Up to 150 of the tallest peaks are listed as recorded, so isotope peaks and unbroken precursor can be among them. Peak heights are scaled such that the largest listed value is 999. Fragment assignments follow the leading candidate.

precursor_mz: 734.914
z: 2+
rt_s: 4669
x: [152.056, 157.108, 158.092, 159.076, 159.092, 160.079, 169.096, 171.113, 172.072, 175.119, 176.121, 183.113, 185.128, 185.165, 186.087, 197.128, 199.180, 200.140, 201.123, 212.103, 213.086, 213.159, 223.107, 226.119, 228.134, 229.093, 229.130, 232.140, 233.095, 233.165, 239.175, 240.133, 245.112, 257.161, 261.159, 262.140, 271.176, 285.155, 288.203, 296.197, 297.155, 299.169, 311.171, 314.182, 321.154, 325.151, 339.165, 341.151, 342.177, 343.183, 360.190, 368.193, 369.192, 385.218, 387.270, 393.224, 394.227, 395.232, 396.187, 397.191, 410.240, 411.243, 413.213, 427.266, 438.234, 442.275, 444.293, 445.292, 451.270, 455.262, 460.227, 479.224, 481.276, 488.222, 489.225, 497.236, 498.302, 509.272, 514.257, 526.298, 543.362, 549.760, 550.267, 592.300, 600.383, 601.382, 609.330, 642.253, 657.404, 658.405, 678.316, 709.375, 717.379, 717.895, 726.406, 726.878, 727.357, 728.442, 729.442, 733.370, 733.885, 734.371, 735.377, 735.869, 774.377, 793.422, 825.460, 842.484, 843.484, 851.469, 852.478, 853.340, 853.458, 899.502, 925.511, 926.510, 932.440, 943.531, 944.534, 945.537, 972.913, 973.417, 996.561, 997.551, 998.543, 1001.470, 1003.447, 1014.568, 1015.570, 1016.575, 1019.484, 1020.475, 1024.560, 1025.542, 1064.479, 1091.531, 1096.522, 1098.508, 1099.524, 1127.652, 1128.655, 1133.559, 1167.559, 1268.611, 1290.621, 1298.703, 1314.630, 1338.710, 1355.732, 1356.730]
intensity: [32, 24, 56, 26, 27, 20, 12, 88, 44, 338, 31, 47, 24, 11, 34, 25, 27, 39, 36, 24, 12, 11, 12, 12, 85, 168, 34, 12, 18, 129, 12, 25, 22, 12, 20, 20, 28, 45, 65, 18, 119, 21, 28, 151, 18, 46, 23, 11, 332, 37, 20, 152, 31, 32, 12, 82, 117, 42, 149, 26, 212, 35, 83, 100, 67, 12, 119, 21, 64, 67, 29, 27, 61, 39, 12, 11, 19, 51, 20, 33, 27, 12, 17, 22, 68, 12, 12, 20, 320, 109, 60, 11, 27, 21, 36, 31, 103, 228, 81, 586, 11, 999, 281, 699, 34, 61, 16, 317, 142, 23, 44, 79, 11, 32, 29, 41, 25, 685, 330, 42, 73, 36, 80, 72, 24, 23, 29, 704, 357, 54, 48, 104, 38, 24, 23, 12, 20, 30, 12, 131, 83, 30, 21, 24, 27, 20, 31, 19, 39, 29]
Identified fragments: 175.119 = y1; 288.203 = y2; 387.270 = y3; 444.293 = y4; 543.362 = y5; 600.383 = y6; 657.404 = y7; 728.442 = y8; 842.484 = y9; 943.531 = y10; 1014.568 = y11; 1127.652 = y12; 1355.732 = y15; 171.113 = b2; 228.134 = b3; 342.177 = b4; 455.262 = b5; 526.298 = b6; 1025.542 = b12; 157.108 = y1-18; 158.092 = y1-17; 271.176 = y2-17; 427.266 = y4-17; 825.460 = y9-17; 926.510 = y10-17; 996.561 = y11-18; 997.551 = y11-17; 1338.710 = y15-17; 325.151 = b4-17; 438.234 = b5-17; 509.272 = b6-17; 609.330 = b7-18; 200.140 = a3; 314.182 = a4; 498.302 = a6; 726.406 = p-17^2; 172.072 = internal GN; 185.128 = internal LA; 185.165 = internal VL-28; 186.087 = internal NA; 213.159 = internal VL; 229.093 = internal GGN; 285.155 = internal GNL; 299.169 = internal NLA; 176.121 = y1 13C; 343.183 = b4 13C; 445.292 = y4 13C; 601.382 = y6 13C; 658.405 = y7 13C; 729.442 = y8 13C; 843.484 = y9 13C; 944.534 = y10 13C; 945.537 = y10 13C2; 1015.570 = y11 13C; 1016.575 = y11 13C2; 1128.655 = y12 13C; 1356.730 = y15 13C
Proposed peptide: IGGNLATNAGGVGVLR - very high
Modifications: none; Chemical formula: C62H109N21O20; Calculated monoisotopic mass: 1467.8158 Da; Matched intensity: 51%; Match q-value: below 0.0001; From protein: Oxidoreductase, FAD-binding protein (SPO3067, Q5LNY6); Protein's organism: Ruegeria pomeroyi; Measured neutral mass: 1467.813 Da; Order taken from the database: none

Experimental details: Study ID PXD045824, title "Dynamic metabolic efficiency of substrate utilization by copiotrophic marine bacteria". The study's record names Alteromonas macleodii and Ruegeria pomeroyi DSS-3. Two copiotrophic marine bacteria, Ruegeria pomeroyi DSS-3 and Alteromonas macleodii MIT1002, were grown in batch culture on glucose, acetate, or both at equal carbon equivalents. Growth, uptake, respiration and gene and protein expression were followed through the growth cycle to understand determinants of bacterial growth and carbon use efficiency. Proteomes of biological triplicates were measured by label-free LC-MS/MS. The sample: strain: DSS-3; material: cells; medium: glucose + acetate. The peptides result from digestion with trypsin. Mass spectrometer: Orbitrap Fusion.